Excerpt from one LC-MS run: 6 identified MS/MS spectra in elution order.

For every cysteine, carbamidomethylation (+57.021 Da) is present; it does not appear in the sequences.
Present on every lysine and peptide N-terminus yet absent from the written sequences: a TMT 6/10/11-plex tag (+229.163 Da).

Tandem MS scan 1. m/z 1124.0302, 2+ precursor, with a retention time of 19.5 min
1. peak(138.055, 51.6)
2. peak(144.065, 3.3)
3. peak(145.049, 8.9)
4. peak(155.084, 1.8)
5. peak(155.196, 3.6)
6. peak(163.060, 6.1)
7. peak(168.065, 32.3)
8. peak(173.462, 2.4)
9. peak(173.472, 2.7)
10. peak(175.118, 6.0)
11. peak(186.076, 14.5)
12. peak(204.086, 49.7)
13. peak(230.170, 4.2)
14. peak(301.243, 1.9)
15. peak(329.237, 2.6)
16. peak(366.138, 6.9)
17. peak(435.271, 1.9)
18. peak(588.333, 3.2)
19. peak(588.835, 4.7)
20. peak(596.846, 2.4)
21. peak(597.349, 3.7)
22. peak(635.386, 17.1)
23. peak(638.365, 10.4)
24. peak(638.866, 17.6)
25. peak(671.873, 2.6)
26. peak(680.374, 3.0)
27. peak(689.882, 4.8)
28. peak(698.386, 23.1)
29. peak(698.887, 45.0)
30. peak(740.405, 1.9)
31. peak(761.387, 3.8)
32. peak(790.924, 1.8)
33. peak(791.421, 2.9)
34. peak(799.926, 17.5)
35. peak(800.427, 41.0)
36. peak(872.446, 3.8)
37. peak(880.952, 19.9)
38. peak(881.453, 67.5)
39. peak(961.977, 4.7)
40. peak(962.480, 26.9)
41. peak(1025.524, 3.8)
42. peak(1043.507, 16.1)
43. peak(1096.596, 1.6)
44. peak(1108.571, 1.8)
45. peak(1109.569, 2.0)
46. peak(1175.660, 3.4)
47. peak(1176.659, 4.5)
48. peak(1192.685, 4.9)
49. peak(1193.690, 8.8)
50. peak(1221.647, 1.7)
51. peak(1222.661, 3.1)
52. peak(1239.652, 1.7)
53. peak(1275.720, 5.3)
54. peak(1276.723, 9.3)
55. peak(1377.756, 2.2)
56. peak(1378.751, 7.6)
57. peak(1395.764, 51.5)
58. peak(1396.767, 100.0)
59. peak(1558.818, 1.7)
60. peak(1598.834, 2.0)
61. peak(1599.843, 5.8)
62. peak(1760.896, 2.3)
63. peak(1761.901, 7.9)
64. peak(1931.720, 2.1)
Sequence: VN(+1054.37)DTVFLR (confidence 0.90)
Chemical formula: C91[13C]4H156N15[15N]O45; Calculated mass: 2246.0515 Da; Bond coverage: 4 of 7; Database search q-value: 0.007; Protein match: Hydrolase-like protein (CTHT_0049390, G0SB94); Location: 747-754; Observed mass: 2246.046 Da; Order taken from the database: N2-D3, T4-V5, F6-L7
Peak labels:
138.06	HexNAc fragment oxonium
1395.76	Y1
204.09	HexNAc oxonium
168.07	HexNAc-2H2O oxonium
698.39	Y1^2+
880.95	Y3^2+
799.93	Y2^2+
635.39	y5
186.08	HexNAc-H2O oxonium
366.14	HexHexNAc oxonium
175.12	y1
1192.69	Y0
961.98	Y4^2+
230.17	whole tag
144.07	HexNAc fragment oxonium
329.24	b1
596.85	Y0^2+
1760.90	Y3
1598.83	Y2
435.27	y3
740.41	b5-H2O
301.24	a1

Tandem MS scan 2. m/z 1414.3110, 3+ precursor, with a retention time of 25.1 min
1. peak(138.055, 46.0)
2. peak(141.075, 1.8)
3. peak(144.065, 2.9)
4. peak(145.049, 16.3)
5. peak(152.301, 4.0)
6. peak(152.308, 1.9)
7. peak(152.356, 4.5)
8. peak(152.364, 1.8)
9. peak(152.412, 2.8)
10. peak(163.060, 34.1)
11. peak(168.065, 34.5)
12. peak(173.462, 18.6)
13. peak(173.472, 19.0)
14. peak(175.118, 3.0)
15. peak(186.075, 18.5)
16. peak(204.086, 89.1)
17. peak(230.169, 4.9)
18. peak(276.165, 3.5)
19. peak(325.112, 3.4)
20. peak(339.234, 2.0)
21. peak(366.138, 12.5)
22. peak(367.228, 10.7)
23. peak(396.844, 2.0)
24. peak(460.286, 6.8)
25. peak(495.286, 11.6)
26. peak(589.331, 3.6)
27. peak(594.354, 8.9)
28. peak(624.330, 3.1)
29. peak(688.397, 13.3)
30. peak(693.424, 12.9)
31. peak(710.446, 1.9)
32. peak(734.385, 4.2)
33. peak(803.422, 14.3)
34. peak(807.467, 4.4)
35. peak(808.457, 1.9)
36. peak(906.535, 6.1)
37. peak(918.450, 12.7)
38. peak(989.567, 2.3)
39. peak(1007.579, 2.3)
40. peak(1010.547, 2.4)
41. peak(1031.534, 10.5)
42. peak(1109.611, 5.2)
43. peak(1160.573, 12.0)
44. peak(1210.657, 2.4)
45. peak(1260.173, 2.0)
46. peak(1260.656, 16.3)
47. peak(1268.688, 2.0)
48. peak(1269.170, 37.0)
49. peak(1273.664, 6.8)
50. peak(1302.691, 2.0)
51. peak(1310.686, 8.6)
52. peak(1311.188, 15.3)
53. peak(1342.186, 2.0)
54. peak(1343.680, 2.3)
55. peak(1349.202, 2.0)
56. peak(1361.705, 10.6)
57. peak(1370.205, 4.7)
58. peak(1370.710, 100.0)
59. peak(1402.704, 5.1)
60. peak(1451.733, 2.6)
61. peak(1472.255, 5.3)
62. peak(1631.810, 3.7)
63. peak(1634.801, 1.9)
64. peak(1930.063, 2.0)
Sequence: HQVVN(+1702.58)VTQEIEIDDVEALTR isolated at M+1 (confidence 0.90)
Chemical formula: C170[13C]4H288N31[15N]O88; Calculated mass: 4238.9149 Da; Bond coverage: 18 of 19; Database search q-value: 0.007; Protein match: Uncharacterized protein (CTHT_0003710, G0RZP6); Location: 133-152; Observed mass: 4239.911 Da (M+1 peak); Order taken from the database: A17-L18
Peak labels:
1370.71	Y1^2+
204.09	HexNAc oxonium
138.06	HexNAc fragment oxonium
1269.17	Y0^2+
168.07	HexNAc-2H2O oxonium
186.08	HexNAc-H2O oxonium
803.42	y7
688.40	y6
693.42	b4
918.45	y8
366.14	HexHexNAc oxonium
1160.57	y10
495.29	b2
367.23	b1
1031.53	y9
594.35	b3
460.29	y4
1273.66	y11
906.54	b6
1472.26	Y2^2+
1402.70	y12
230.17	whole tag
807.47	b5
1631.81	y14
589.33	y5
276.17	y2
624.33	b9-NH3^2+
175.12	y1
144.07	HexNAc fragment oxonium
1007.58	b7
989.57	b7-H2O
339.23	a1

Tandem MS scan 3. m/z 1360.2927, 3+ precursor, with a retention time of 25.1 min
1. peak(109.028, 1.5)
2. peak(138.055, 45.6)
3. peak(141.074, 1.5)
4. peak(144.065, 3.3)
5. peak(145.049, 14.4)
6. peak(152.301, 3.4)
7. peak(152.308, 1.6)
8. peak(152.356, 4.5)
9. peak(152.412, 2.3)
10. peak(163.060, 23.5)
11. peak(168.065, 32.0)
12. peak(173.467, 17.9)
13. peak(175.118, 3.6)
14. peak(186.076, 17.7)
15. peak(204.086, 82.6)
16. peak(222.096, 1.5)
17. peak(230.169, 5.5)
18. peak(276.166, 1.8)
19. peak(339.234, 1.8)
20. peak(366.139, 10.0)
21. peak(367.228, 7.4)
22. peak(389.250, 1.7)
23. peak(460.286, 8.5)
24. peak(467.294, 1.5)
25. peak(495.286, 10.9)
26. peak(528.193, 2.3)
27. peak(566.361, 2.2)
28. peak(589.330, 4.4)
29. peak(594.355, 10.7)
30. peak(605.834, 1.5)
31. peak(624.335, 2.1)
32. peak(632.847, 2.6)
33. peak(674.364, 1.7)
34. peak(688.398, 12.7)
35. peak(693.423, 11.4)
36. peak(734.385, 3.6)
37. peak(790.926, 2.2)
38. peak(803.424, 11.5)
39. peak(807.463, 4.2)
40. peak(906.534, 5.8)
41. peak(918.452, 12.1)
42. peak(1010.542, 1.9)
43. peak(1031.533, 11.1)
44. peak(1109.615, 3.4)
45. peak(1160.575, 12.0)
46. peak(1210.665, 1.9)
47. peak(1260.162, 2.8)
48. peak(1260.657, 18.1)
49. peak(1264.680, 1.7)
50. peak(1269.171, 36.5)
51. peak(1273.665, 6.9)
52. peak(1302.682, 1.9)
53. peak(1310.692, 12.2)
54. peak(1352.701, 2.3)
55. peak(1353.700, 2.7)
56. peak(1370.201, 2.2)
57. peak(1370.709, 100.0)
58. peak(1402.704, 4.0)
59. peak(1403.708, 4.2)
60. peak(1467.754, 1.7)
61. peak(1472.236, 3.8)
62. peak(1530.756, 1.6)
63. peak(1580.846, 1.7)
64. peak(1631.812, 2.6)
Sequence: HQVVN(+1540.53)VTQEIEIDDVEALTR isolated at M+1 (confidence 0.90)
Chemical formula: C164[13C]4H278N31[15N]O83; Calculated mass: 4076.8621 Da; Bond coverage: 19 of 19; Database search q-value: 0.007; Protein match: Uncharacterized protein (CTHT_0003710, G0RZP6); Location: 133-152; Observed mass: 4077.856 Da (M+1 peak); Order taken from the database: none
Peak labels:
1370.71	Y1^2+
204.09	HexNAc oxonium
138.06	HexNAc fragment oxonium
1269.17	Y0^2+
168.07	HexNAc-2H2O oxonium
186.08	HexNAc-H2O oxonium
688.40	y6
918.45	y8
1160.58	y10
803.42	y7
693.42	b4
1031.53	y9
495.29	b2
594.36	b3
366.14	HexHexNAc oxonium
460.29	y4
367.23	b1
1273.67	y11
906.53	b6
230.17	whole tag
589.33	y5
807.46	b5
1403.71	y12 iso1
1402.70	y12
175.12	y1
144.07	HexNAc fragment oxonium
632.85	b9^2+
1631.81	y14
528.19	Hex2HexNAc oxonium
566.36	a3
624.34	b9-NH3^2+
339.23	a1
276.17	y2
389.25	y3
1264.68	b9
1530.76	y13
467.29	a2

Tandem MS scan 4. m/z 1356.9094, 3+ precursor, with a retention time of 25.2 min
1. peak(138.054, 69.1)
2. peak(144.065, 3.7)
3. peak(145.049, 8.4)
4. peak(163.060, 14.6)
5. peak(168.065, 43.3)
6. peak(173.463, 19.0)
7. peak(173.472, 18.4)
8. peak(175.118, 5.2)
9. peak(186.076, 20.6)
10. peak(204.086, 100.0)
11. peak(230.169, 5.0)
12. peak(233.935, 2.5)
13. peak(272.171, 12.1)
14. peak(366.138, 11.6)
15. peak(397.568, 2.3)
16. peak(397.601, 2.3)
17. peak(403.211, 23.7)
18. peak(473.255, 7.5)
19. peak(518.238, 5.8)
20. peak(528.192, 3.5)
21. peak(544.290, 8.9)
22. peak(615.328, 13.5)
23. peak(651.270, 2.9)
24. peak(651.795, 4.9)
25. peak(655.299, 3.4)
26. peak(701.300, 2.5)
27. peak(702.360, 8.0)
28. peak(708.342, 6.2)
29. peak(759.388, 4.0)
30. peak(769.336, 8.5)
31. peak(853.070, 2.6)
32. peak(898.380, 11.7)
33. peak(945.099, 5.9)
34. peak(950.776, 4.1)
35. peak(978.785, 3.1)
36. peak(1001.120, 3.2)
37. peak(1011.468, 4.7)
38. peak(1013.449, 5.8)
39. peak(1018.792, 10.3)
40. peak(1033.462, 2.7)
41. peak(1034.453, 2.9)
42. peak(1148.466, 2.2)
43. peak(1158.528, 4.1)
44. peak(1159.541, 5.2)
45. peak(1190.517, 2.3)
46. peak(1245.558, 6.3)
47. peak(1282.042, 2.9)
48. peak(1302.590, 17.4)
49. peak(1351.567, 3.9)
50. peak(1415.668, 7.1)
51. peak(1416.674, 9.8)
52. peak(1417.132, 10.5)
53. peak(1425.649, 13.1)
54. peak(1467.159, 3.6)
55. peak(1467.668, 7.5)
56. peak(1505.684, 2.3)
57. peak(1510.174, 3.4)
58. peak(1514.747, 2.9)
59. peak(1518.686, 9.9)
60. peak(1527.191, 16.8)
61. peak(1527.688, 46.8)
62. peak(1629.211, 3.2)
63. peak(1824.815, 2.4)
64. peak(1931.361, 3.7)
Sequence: NEAASGCN(+1216.42)DTSVLGSFIENHDMPR isolated at M+2 (confidence 0.90)
Chemical formula: C160[13C]4H261N36[15N]O78S2; Calculated mass: 4065.7140 Da; Bond coverage: 20 of 23; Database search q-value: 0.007; Protein match: alpha-amylase (CTHT_0020660, G0S3D9); Location: 300-323; Observed mass: 4067.706 Da (M+2 peak); Order taken from the database: N1-E2, C7-N8, T10-S11
Peak labels:
204.09	HexNAc oxonium
138.05	HexNAc fragment oxonium
1527.69	Y1^2+ iso1
168.07	HexNAc-2H2O oxonium
403.21	y3
186.08	HexNAc-H2O oxonium
1302.59	y11
1527.19	Y1^2+
615.33	b4
1425.65	Y0^2+
272.17	y2
898.38	y7
366.14	HexHexNAc oxonium
1416.67	y12 iso1
544.29	b3
769.34	y6
702.36	b5
473.26	b2
1415.67	y12
1245.56	y10
708.34	y12^2+
518.24	y4
1159.54	y9 iso1
175.12	y1
230.17	whole tag
651.80	y11^2+
1011.47	y8
950.78	Y0^3+
1158.53	y9
759.39	b6
144.07	HexNAc fragment oxonium
528.19	Hex2HexNAc oxonium
655.30	y5
1514.75	y13
1033.46	b8
1148.47	b9

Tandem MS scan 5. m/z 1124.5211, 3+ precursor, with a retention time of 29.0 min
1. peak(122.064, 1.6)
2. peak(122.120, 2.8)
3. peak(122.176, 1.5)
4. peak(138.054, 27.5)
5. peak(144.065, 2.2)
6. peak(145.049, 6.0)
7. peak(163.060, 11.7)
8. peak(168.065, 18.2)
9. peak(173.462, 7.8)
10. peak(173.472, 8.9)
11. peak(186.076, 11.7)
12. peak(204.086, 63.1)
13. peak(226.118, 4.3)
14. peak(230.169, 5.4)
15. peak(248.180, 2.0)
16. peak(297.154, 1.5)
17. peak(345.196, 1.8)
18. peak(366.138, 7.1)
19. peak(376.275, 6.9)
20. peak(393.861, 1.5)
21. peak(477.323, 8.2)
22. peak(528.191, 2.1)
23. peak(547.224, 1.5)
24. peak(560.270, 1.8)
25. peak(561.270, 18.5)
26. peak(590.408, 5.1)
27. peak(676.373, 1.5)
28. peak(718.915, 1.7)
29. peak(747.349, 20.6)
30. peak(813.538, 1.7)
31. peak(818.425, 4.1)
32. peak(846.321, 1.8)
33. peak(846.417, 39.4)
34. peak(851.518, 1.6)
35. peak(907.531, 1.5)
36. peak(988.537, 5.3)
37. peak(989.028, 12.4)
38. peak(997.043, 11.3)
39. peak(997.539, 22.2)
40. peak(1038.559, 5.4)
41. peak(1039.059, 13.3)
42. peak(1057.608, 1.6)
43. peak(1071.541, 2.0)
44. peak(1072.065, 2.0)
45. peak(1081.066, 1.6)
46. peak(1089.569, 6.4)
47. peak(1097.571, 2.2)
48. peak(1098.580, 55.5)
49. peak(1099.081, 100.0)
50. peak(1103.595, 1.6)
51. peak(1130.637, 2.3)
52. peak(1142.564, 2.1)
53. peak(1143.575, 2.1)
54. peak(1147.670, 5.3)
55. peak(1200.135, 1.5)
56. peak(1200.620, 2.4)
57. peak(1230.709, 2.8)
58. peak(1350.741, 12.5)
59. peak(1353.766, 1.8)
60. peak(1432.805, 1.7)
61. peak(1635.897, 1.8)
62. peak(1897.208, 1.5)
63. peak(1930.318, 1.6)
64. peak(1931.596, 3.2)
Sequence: DTDWVPQAFN(+1378.48)LTK (confidence 0.90)
Chemical formula: C138[13C]8H229N21[15N]2O66; Calculated mass: 3370.5479 Da; Bond coverage: 8 of 12; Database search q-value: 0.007; Protein match: GH16 domain-containing protein (CTHT_0023010, G0S4P0); Location: 109-121; Observed mass: 3370.541 Da; Order taken from the database: T2-D3, P6-A8, F9-N10
Peak labels:
1099.08	Y1^2+ iso1
204.09	HexNAc oxonium
1098.58	Y1^2+
846.42	b5
138.05	HexNAc fragment oxonium
997.54	Y0^2+ iso1
747.35	b4
561.27	b3
168.07	HexNAc-2H2O oxonium
186.08	HexNAc-H2O oxonium
997.04	Y0^2+
477.32	y2
366.14	HexHexNAc oxonium
376.28	y1
230.17	whole tag
1147.67	y8
590.41	y3
226.12	int. PQ
818.43	a5
1130.64	y8-NH3
144.07	HexNAc fragment oxonium
1143.58	b8 iso1
528.19	Hex2HexNAc oxonium
1142.56	b8
345.20	b1
1432.81	y10
851.52	y5
297.15	int. PQA

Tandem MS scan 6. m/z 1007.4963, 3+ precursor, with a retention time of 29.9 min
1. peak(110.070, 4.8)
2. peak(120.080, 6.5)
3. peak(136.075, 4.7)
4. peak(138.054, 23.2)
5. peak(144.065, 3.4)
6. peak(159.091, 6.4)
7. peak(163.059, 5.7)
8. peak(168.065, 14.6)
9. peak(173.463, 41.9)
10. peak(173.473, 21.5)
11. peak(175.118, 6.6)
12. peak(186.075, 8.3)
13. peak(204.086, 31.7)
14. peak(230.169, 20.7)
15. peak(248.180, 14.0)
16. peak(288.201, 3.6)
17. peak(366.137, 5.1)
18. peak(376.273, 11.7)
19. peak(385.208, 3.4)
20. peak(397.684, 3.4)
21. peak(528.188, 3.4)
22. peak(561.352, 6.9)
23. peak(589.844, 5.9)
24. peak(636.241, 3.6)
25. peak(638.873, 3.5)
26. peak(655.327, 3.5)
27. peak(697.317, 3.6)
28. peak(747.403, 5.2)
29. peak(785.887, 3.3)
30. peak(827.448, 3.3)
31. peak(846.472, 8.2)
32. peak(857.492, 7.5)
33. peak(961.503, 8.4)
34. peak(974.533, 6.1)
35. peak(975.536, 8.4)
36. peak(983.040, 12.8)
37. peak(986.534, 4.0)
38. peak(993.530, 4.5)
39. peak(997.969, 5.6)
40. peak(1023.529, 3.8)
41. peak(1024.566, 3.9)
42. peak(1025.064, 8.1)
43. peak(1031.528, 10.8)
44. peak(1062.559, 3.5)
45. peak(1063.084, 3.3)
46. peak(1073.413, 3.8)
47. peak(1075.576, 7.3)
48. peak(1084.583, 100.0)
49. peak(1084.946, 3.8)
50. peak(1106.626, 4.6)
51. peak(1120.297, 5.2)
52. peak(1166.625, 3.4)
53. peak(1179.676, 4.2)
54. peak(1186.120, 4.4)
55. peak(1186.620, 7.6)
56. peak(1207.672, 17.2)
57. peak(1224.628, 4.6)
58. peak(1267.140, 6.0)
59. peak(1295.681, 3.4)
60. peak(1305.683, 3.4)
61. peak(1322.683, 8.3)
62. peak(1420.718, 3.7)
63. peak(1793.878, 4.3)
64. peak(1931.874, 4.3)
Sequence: N(+1054.37)VTVDTLFSGTLAEIR isolated at M+1 (confidence 0.90)
Chemical formula: C124[13C]4H212N23[15N]O58; Calculated mass: 3018.4482 Da; Bond coverage: 7 of 15; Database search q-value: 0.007; Protein match: Glucanase (CTHT_0050750, G0SD43); Location: 167-182; Observed mass: 3019.467 Da (M+1 peak); Order taken from the database: N1-V4, S9-E14
Peak labels:
1084.58	Y1^2+
204.09	HexNAc oxonium
138.05	HexNAc fragment oxonium
230.17	whole tag
1207.67	y11
168.07	HexNAc-2H2O oxonium
983.04	Y0^2+
975.54	y9-H2O
186.08	HexNAc-H2O oxonium
1322.68	y12
846.47	y8
1186.62	Y2^2+ iso1
175.12	y1
120.08	imm F
1267.14	Y3^2+
366.14	HexHexNAc oxonium
1106.63	y10
993.53	y9
1186.12	Y2^2+
288.20	y2
144.07	HexNAc fragment oxonium
528.19	Hex2HexNAc oxonium
1305.68	y12-NH3

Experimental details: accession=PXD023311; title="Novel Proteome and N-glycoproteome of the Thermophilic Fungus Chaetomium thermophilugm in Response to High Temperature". Source species: Thermochaetoides thermophila. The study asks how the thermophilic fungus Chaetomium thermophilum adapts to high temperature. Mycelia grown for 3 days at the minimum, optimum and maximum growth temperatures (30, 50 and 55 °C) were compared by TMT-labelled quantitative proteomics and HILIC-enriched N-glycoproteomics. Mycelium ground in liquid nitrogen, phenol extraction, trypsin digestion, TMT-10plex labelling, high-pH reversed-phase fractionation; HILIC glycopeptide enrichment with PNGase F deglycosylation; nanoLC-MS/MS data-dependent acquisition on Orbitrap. Proteins were subjected to digestion with trypsin. The spectra come from Q Exactive Plus, and fragmentation was by HCD.